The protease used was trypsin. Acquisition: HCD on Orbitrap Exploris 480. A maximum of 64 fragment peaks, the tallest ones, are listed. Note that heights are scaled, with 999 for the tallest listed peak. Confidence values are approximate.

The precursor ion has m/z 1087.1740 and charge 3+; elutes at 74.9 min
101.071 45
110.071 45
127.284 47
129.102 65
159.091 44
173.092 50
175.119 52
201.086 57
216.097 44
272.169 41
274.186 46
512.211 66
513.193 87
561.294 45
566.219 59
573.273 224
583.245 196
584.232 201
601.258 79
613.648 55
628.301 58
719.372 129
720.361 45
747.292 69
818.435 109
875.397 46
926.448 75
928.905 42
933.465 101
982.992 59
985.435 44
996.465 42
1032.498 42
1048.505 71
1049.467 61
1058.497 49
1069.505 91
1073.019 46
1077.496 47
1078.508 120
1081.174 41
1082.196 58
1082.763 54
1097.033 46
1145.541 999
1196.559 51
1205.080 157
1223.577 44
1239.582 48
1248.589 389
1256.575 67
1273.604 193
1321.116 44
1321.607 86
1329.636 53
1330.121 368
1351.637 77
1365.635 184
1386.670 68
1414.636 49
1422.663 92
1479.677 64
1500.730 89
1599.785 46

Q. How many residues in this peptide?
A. 30 amino acid residues.

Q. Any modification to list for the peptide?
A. Yes, the following: deamidation on N9.

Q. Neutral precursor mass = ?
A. By the relation M = (m/z − 1.00728) × 3, M is 3258.500 Da.

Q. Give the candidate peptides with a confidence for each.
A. EATNNAYSN[+0.9840]TEVIHDVNIQPDDVSATGEVR, 0.95

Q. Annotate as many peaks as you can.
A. Imm-Q = 101.07, Imm-H = 110.07, a_2 = 173.09, y_1 = 175.12, b_2 = 201.09, int(TN) = 216.10, y_2 = 274.19, b_5-H2O = 512.21, b_5-NH3 = 513.19, y_5 = 561.29, y_11^2 = 573.27, b_6-H2O = 583.25, b_6-NH3 = 584.23, b_6 = 601.26, y_12-H2O^2 = 628.30, y_7 = 719.37, b_7-NH3 = 747.29, y_8 = 818.44, y_17^2 = 926.45, b_17-NH3^2 = 928.91, y_9 = 933.47, y_18^2 = 982.99, b_18-NH3^2 = 985.44, y_10 = 1048.51, b_19-NH3^2 = 1049.47, parent-H2O^3 = 1081.17, y_20^2 = 1097.03, y_11 = 1145.54, y_22-NH3^2 = 1196.56, y_22^2 = 1205.08, y_23-H2O^2 = 1239.58, y_23^2 = 1248.59, y_12-NH3 = 1256.58, y_12 = 1273.60, y_24-H2O^2 = 1321.12, y_24-NH3^2 = 1321.61, y_24^2 = 1330.12, y_25^2 = 1365.64, y_13 = 1386.67, y_26^2 = 1422.66, y_27^2 = 1479.68, y_14 = 1500.73, y_15 = 1599.79

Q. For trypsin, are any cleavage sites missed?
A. Missed cleavages: none.

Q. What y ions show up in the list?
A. y1, y2, y5, y7, y8, y9, y10, y11, y12, y13, y14, y15, y17, y18, y20, y22, y23, y24, y25, y26 and y27.

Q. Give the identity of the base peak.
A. The ion y_11 gives the peak at m/z 1145.541; it corresponds to the last 11 residues (PDDVSATGEVR), charge 1+.